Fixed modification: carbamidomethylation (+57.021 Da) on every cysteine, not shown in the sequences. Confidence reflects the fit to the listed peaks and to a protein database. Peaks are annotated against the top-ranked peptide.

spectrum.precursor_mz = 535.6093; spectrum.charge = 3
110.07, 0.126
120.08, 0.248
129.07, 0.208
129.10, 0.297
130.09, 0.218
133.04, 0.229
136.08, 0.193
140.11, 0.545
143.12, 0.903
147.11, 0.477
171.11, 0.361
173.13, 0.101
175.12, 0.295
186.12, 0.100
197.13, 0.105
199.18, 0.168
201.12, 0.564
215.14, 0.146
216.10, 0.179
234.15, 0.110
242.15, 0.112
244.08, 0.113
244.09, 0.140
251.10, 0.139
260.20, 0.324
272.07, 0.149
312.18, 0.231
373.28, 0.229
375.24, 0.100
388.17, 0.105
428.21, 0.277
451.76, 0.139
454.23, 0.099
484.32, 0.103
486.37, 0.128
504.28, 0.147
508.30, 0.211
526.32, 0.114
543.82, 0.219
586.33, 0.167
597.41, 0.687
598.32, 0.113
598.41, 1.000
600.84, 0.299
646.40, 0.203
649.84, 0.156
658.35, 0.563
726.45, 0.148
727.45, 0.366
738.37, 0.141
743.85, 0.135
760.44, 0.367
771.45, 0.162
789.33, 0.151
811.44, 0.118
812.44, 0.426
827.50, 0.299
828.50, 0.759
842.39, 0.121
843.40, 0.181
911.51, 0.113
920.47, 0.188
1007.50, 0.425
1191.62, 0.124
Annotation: y1-H2O 129.10; y1-NH3 130.09; immonium C(cam) 133.04; a2 143.12; y1 147.11; b2 171.11; y2 260.20; y3 373.28; internal-NCL 388.17; internal-NEK[Propionyl] 428.21; y4 486.37; b5 598.32; y5 646.40; y6 760.44; y7 920.47; y8 1007.50; y9 1191.62
Best candidate: AVNEK[Propionyl]SCNCLLLK
ID confidence: 90%
Modified residues: propionylation on K5; Calculated mass: 1603.8062 Da; Error: -0.1 ppm; Bond coverage: 10 of 12; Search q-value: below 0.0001; From protein: Alpha-enolase (ENO1, P06733); Location: 331-343; Species: Homo sapiens; Precursor neutral mass: 1603.806 Da

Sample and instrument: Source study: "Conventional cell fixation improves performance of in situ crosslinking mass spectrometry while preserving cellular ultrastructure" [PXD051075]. Species in the dataset: Escherichia coli and Homo sapiens. The digesting enzyme was trypsin. The peptide ions were fragmented by HCD; the mass spectrometer was Orbitrap Eclipse.